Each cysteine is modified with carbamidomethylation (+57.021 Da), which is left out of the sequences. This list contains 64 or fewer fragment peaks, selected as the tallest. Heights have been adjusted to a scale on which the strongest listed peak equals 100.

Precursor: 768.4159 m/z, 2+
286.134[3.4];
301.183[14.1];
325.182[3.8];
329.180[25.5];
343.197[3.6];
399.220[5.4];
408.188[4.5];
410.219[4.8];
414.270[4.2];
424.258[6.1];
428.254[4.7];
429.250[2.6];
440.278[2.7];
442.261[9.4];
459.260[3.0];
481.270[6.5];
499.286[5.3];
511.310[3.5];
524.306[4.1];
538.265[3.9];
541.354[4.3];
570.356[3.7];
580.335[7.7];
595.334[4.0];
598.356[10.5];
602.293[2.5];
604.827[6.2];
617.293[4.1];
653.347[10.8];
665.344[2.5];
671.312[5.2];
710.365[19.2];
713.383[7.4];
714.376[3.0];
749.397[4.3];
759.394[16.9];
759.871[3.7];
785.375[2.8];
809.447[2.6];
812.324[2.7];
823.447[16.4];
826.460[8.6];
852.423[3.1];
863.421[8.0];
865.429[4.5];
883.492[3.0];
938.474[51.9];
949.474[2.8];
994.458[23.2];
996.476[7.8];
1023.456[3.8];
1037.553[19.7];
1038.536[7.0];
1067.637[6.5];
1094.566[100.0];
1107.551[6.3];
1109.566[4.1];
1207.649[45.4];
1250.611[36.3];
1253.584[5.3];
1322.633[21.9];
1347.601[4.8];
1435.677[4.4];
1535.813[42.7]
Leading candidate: ASAVLGVDLGTEYIK [confident, 98%]
Modified residues: none; Chemical formula: C69H114N16O23; Theoretical neutral mass: 1534.8243 Da; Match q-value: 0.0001; Source protein: Uncharacterized protein (PDIGIT_LOCUS9452, A0A9W4UIK0); Termini: one end was not made by the enzyme; Stretches of unproven order: A1-V4, T11-K15
Peak annotations:
1094.566: y10
938.474: y8
1207.649: y11
1535.813: p
329.180: b4
1037.553: y9
710.365: y6
823.447: y7
301.183: a4
653.347: y5
598.356: b7
442.261: b5
826.460: b9
580.335: b7-18
713.383: b8
481.270: b6-18
424.258: b5-18
499.286: b6
414.270: a5
595.334: y11-18(2+)
570.356: a7
883.492: b10

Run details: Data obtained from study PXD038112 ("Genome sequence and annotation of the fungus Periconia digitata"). Material from Periconia digitata was analysed. Sample conditions: strain: Y3 (CNCM I-4278); material: mycelium. The protease used was trypsin. The measurements were made on timsTOF Pro.